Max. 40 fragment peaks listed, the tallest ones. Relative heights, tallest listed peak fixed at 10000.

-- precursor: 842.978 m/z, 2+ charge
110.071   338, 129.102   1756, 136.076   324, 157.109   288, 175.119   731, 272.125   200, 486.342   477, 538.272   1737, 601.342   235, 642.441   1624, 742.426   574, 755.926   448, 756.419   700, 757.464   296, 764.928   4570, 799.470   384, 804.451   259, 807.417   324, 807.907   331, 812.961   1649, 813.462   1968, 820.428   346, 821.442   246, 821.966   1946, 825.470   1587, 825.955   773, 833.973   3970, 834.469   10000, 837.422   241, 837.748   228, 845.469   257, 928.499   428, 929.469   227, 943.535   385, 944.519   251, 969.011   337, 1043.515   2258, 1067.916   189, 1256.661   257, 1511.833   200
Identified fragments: {"y1": 175.119, "y5": 642.441, "y6": 757.464, "y8": 943.535, "y13^2+": 764.928, "b6": 742.426, "b8": 928.499, "b9": 1043.515, "b13^2+": 755.926, "y1-18": 157.109, "y13-17": 1511.833, "y13-17^2+": 756.419, "precursor-18^2+": 833.973, "precursor-17^2+": 834.469}
Putative IDs:
* RIVFPEGEDVRVLR (0.90)
Modifications: none; Explained intensity: 61%; Backbone bonds with an ion: 5 of 13; Observed mass: 1683.941 Da

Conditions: The sample was sourced from Akkermansia muciniphila ATCC BAA-835. Experimental condition: strain: MucT (ATCC BAA-835); material: cells; medium: basal medium; treatment: vehicle control; time: 21 h. Digested with trypsin. MS2 spectra: HCD, acquired on Orbitrap Exploris 480.